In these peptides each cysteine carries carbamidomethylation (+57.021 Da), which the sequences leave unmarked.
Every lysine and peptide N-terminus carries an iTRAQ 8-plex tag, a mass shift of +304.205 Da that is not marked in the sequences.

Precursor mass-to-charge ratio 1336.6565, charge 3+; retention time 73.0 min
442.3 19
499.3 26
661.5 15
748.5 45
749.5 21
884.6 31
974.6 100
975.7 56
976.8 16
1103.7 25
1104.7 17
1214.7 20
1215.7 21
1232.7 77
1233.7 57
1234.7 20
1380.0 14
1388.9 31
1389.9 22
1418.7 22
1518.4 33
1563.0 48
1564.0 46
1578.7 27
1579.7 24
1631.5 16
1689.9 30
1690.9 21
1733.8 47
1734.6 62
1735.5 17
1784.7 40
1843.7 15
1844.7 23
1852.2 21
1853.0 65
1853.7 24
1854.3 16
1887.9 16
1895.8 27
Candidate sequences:
#1 HTPEDYLSCYSVLKQCADEEPESPLLYR: 0.90
Modifications: only the fixed ones
Calculated mass: 4006.9542 Da
Mass error: -1.6 ppm
Cleavages seen: 10 of 27
Source protein: Ras association domain-containing protein 6 (Rassf6, Q4QR82)
Observed mass: 4006.948 Da
Fragment annotation:
442.3 19 b1
499.3 26 n/a
661.5 15 y5
748.5 45 y6
749.5 21 y6 M+1
884.6 31 b5
974.6 100 y8
975.7 56 y8 M+1
976.8 16 n/a
1103.7 25 y9
1104.7 17 y9 M+1
1214.7 20 y10-H2O
1215.7 21 b15^2
1232.7 77 y10
1233.7 57 y10 M+1
1234.7 20 n/a
1380.0 14 b18-H2O^2
1388.9 31 b18^2
1389.9 22 n/a
1418.7 22 y12
1518.4 33 n/a
1563.0 48 y23^2
1564.0 46 n/a
1578.7 27 y13
1579.7 24 y13 M+1
1631.5 16 n/a
1689.9 30 y14-NH3
1690.9 21 y14-NH3 M+1
1733.8 47 y26^2
1734.6 62 n/a
1735.5 17 n/a
1784.7 40 n/a
1843.7 15 n/a
1844.7 23 n/a
1852.2 21 n/a
1853.0 65 n/a
1853.7 24 n/a
1854.3 16 n/a
1887.9 16 n/a
1895.8 27 n/a

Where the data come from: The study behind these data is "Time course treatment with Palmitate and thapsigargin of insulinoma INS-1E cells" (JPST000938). The biological source of the sample is Rattus rattus. Sample conditions: material: INS-1E insulinoma cells; strain: INS-1E. Proteolysis was carried out with trypsin. Run on LTQ Orbitrap Velos, fragmented with CID. Fragment masses are of low resolution, good to about 0.5 m/z.